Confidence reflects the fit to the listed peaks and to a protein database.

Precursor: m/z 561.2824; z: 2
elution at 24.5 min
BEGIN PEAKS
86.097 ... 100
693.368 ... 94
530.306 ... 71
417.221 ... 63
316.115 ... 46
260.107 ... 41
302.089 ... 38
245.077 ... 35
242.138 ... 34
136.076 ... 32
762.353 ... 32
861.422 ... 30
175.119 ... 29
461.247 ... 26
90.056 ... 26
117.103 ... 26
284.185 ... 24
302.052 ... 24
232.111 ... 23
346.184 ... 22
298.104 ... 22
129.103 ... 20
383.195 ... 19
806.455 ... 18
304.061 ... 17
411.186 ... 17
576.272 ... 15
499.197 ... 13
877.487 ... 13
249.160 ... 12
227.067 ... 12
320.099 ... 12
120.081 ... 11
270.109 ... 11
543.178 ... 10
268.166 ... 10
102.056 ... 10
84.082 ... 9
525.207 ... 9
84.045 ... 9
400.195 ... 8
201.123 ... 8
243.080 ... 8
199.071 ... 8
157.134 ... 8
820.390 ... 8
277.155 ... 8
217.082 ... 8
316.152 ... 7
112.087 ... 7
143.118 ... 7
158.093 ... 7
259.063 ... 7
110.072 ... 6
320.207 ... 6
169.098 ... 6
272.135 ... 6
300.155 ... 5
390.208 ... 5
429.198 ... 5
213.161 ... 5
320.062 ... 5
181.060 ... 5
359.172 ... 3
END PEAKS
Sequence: EDALYIAGNR
Estimated probability: 0.99
Modifications: none | Error: -0.9 ppm | Intensity explained: 53% | Backbone bonds with an ion: 7 of 9 | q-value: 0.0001 | Protein: Lipoprotein (MXAN_5293, Q1D1M8) | Species: Myxococcus xanthus | Neutral mass: 1120.550 Da | Stretches of unproven order: E1-D2, G8-N9
Matched peaks:
BEGIN PEAKS
86.097 ... 100 imm L/I
693.368 ... 94 y6
530.306 ... 71 y5
417.221 ... 63 y4
316.115 ... 46 b3
260.107 ... 41 unknown
302.089 ... 38 unknown
245.077 ... 35 b2
242.138 ... 34 unknown
136.076 ... 32 imm Y
762.353 ... 32 unknown
861.422 ... 30 unknown
175.119 ... 29 y1
461.247 ... 26 unknown
90.056 ... 26 unknown
117.103 ... 26 unknown
284.185 ... 24 unknown
302.052 ... 24 unknown
232.111 ... 23 unknown
346.184 ... 22 y3
298.104 ... 22 b3-18
129.103 ... 20 unknown
383.195 ... 19 unknown
806.455 ... 18 y7
304.061 ... 17 unknown
411.186 ... 17 b4-18
576.272 ... 15 unknown
499.197 ... 13 unknown
877.487 ... 13 y8
249.160 ... 12 LY-28 internal
227.067 ... 12 b2-18
320.099 ... 12 unknown
120.081 ... 11 unknown
270.109 ... 11 unknown
543.178 ... 10 unknown
268.166 ... 10 unknown
102.056 ... 10 a1
84.082 ... 9 unknown
525.207 ... 9 unknown
84.045 ... 9 imm E-18
400.195 ... 8 y4-17
201.123 ... 8 unknown
243.080 ... 8 unknown
199.071 ... 8 unknown
157.134 ... 8 unknown
820.390 ... 8 unknown
277.155 ... 8 LY internal
217.082 ... 8 a2
316.152 ... 7 unknown
112.087 ... 7 imm R-17
143.118 ... 7 unknown
158.093 ... 7 y1-17
259.063 ... 7 unknown
110.072 ... 6 unknown
320.207 ... 6 unknown
169.098 ... 6 unknown
272.135 ... 6 y2-17
300.155 ... 5 DAL internal
390.208 ... 5 unknown
429.198 ... 5 b4
213.161 ... 5 unknown
320.062 ... 5 unknown
181.060 ... 5 unknown
359.172 ... 3 unknown
END PEAKS

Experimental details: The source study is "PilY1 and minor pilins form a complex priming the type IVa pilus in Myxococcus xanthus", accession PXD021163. Sample: Myxococcus xanthus DK 1622. Conditions of this sample: strain: DK1622 derivative. Protease: trypsin. The spectra were recorded on Q Exactive.